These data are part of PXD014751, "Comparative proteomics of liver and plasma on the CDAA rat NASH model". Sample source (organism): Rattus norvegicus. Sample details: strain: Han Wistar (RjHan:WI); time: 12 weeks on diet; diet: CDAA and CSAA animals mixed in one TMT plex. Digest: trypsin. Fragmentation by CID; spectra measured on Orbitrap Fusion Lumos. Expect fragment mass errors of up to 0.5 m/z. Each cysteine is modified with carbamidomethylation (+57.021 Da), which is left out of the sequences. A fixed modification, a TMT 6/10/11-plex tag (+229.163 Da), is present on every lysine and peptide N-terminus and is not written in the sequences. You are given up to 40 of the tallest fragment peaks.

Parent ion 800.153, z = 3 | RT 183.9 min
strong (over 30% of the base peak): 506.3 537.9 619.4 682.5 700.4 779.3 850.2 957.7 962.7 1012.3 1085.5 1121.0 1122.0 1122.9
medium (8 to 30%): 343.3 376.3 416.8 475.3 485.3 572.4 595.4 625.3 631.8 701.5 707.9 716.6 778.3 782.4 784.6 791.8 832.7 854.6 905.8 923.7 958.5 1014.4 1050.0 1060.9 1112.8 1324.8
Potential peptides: {"AAISQPGILEDLEKVK": "99%"}
Modified residues: only the fixed ones
Molecular formula: C100[13C]12H191N22[15N]3O31
Monoisotopic mass: 2397.4451 Da
Matched intensity: 51%
Backbone bonds with an ion: 12 of 15
Protein: Lysophosphatidic acid phosphatase type 6 (Acp6, F6Q1U6)
Position in protein: 208-223
Observed mass: 2397.437 Da
Residues the ladder does not order: P6-G7, L9-E10, L12-E13
Fragment ions: 376.3 y1+; 416.8 y3++; 475.3 y2+; 485.3 b3+; 537.9 y5++; 572.4 b4+; 595.4 y6++; 682.5 b5-H2O+; 700.4 b5+; 701.5 b5+ isotope; 716.6 y8++; 832.7 y3+; 850.2 y11++; 854.6 b7+; 957.7 y13++; 962.7 b14++; 1012.3 b15++; 1014.4 y14++; 1050.0 y15++; 1324.8 b11+